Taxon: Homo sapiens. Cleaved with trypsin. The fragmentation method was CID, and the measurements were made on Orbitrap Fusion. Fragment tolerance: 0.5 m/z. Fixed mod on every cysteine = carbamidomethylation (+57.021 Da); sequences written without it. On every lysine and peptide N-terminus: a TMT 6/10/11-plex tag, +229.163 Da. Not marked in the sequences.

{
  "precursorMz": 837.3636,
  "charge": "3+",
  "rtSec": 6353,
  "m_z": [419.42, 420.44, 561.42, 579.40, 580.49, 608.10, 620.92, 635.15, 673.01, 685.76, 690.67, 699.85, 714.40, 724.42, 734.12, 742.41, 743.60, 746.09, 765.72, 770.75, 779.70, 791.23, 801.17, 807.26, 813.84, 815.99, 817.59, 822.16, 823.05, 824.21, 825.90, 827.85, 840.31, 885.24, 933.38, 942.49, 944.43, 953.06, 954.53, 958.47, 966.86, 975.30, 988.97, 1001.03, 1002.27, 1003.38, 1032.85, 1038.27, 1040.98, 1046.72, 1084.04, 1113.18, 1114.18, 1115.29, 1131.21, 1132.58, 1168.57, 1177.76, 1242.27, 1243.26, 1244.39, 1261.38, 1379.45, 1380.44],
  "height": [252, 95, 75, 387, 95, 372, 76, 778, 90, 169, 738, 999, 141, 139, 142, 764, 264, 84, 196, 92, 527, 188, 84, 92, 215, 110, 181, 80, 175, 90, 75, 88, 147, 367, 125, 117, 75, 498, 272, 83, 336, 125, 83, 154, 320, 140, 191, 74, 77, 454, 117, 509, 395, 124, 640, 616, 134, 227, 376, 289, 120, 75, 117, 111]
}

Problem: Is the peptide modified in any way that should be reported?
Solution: No, none.

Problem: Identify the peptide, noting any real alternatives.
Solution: DFSYPYEHECNPYCPFR (confidence 99%)

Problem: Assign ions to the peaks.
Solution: 579.40 [y4+ or b3+] | 635.15 [b8++] | 690.67 [y10++] | 742.41 [y5+ or b4+] | 779.70 [b10++] | 885.24 [y13++ or b12++] | 953.06 [y7+] | 966.86 [y14++ or b13++] | 1002.27 [b6+] | 1003.38 [b6+ iso1] | 1046.72 [b14++] | 1113.18 [y8+] | 1114.18 [y8+ iso1] | 1131.21 [b7+] | 1168.57 [b16++] | 1242.27 [y9+] | 1243.26 [y9+ iso1] | 1379.45 [y10+] | 1380.44 [y10+ iso1]

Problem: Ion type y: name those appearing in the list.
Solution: y7, y8, y9 and y10.

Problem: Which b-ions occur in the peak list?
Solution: b6, b7, b8, b10, b14 and b16.

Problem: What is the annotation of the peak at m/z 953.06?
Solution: The peak at m/z 953.06 belongs to y7+, i.e. the last 7 residues (NPYCPFR), charge 1+.